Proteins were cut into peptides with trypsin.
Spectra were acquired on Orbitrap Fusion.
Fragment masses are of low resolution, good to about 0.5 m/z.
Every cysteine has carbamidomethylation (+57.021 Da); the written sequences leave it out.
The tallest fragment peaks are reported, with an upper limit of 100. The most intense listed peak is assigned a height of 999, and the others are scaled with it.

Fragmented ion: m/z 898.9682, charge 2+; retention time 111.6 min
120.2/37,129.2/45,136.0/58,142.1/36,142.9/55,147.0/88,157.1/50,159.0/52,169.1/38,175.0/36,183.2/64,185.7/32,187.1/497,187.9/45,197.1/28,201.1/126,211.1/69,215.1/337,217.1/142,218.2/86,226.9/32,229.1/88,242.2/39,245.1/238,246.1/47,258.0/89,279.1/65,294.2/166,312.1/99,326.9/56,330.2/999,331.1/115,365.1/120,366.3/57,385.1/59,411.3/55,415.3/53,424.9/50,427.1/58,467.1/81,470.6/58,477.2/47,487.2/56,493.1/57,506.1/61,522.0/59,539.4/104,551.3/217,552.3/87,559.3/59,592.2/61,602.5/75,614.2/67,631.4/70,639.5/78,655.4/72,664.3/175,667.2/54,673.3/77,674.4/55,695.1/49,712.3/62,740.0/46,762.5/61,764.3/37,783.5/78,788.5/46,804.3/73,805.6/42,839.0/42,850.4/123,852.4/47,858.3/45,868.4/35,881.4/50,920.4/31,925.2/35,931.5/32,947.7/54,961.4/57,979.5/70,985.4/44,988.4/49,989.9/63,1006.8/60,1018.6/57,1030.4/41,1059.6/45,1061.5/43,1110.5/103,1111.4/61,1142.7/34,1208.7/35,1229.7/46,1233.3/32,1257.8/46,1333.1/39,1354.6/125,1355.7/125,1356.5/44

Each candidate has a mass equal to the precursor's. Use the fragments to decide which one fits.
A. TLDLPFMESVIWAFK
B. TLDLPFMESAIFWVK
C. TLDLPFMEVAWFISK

Answer: A

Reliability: very high
Explained peaks:
- 147.0: y_1
- 159.0: Imm-W
- 187.1: a_2
- 197.1: b_2-H2O
- 215.1: b_2
- 294.2: y_2
- 312.1: b_3-H2O
- 330.2: b_3
- 365.1: y_3
- 415.3: a_4
- 551.3: y_4
- 552.3: y_4+i
- 664.3: y_5
- 850.4: y_7
- 961.4: y_8-H2O
- 979.5: y_8
- 1110.5: y_9
- 1111.4: y_9+i
- 1354.6: y_11
- 1355.7: y_11+i